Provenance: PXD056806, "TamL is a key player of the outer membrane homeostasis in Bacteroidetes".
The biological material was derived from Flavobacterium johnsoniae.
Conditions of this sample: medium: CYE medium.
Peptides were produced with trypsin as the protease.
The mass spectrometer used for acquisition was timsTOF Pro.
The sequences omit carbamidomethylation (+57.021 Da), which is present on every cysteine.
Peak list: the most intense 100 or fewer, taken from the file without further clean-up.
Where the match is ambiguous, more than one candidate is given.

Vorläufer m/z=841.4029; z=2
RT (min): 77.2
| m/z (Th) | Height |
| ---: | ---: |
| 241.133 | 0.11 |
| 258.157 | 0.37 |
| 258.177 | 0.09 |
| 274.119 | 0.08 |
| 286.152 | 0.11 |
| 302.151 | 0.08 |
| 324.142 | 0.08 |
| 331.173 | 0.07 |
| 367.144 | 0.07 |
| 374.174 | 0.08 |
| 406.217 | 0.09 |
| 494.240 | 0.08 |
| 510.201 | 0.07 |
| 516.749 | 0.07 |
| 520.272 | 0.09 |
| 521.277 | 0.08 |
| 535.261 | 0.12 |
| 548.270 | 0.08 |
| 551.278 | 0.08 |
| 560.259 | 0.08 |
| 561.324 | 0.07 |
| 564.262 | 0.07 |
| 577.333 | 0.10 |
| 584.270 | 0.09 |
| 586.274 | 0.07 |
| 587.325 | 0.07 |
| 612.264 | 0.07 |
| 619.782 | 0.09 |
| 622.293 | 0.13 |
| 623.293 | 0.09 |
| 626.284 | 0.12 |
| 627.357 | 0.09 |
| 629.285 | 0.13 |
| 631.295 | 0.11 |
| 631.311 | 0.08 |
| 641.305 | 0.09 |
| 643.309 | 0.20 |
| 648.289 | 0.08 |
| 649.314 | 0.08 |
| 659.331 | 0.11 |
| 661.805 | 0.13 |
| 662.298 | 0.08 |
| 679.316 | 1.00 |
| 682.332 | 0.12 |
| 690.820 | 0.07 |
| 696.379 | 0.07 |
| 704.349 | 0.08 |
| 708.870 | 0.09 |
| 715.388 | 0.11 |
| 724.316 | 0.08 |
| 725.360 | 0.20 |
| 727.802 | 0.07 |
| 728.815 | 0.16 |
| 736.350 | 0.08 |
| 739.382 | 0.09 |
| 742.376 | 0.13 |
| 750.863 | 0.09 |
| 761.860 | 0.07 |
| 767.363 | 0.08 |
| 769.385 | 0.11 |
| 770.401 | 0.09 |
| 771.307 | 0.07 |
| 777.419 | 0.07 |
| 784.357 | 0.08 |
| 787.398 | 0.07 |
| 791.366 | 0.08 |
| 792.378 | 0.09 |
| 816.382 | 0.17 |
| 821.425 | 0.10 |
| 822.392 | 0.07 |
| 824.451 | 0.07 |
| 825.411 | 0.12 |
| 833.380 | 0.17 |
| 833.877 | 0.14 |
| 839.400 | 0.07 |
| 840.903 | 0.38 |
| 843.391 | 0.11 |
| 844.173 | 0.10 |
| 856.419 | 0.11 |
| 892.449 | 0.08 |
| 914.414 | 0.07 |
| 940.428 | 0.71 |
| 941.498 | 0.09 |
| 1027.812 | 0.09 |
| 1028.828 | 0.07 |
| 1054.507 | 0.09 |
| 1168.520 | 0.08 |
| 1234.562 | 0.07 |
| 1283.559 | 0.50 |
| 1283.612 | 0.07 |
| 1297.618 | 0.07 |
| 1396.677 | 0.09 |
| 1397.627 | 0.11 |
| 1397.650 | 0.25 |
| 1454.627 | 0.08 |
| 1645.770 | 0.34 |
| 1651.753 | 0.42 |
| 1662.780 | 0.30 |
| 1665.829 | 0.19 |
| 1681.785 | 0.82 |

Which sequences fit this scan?
WVIDDINFGSSSWR
ID confidence: 99%

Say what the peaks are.
mz,ion
679.316,y6
1681.785,parent
940.428,y8
1283.559,y11
258.157,a2
629.285,b5
742.376,b6
622.293,y5
535.261,y4
286.152,b2
856.419,b7
623.293,y5 iso1
1168.520,y10
662.298,y6-NH3
839.400,b7-NH3
1234.562,b11